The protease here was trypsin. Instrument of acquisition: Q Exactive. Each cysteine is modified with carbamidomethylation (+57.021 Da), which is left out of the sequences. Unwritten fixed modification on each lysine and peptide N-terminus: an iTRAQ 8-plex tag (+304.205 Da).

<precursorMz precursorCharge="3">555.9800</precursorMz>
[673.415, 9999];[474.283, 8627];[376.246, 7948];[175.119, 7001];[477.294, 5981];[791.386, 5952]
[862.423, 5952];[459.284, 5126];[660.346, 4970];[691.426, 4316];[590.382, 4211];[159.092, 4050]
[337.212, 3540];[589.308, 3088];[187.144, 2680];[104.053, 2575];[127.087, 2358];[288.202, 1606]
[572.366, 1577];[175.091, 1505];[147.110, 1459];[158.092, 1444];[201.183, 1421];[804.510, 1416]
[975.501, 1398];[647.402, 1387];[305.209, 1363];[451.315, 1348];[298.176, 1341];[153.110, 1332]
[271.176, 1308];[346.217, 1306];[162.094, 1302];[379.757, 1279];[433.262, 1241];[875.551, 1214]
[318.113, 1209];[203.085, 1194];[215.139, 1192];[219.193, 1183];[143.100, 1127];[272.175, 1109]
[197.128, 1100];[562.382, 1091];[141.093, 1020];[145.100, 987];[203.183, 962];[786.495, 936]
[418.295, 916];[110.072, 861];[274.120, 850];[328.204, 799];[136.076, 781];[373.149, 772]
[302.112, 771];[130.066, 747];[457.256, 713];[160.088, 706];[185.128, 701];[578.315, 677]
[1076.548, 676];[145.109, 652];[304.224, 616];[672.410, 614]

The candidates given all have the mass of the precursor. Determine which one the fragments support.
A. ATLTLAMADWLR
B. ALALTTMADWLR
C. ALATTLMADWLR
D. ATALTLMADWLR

ATLTLAMADWLR, candidate A.

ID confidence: very high, 99%
Fragment assignments:
ion	m/z
y1+	175.119
y2+	288.202
y3+	474.283
y4+	589.308
y5+	660.346
y6+	791.386
y7+	862.423
y8+	975.501
y9+	1076.548
b1+	376.246
b2+	477.294
b3+	590.382
b4+	691.426
b5+	804.510
b6+	875.551
y1-NH3+	158.092
y2-NH3+	271.176
y3-NH3+	457.256
b2-H2O+	459.284
b3-H2O+	572.366
b4-H2O+	673.415
b5-H2O+	786.495
a3+	562.382
AM-CO internal	175.091
LA internal	185.128
TL-CO internal	187.144
TL-H2O internal	197.128
AM internal	203.085
TL internal	215.139
AMA internal	274.120
DW internal	302.112
MAD internal	318.113
ADW internal	373.149
imm. M	104.053
imm. W	159.092
cleaved tag	305.209